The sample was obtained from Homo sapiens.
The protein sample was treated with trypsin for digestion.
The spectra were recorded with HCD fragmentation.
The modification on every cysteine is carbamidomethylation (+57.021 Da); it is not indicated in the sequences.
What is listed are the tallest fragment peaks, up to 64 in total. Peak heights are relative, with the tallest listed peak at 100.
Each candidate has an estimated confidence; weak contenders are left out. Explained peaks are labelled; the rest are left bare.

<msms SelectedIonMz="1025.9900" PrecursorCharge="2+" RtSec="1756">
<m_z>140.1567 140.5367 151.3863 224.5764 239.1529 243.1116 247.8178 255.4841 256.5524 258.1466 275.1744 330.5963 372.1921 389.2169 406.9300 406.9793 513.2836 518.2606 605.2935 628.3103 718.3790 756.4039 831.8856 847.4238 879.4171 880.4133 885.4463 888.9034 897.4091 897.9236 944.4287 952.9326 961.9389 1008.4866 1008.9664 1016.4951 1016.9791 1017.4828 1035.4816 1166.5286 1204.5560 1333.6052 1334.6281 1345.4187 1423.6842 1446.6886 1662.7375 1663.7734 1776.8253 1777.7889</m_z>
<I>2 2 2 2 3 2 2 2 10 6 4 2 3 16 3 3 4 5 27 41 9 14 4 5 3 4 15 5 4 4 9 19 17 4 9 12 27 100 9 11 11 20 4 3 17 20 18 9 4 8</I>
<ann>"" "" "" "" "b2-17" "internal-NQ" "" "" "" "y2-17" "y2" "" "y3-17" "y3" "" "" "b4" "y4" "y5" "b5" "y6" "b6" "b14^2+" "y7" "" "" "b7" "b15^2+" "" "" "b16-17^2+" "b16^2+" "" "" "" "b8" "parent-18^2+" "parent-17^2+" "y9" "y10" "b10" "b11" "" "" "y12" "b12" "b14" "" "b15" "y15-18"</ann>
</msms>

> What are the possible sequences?
RVQEDKEMGMEISENQK - near certain

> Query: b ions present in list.
b4, b5, b6, b7, b8, b10, b11, b12, b14, b15 and b16.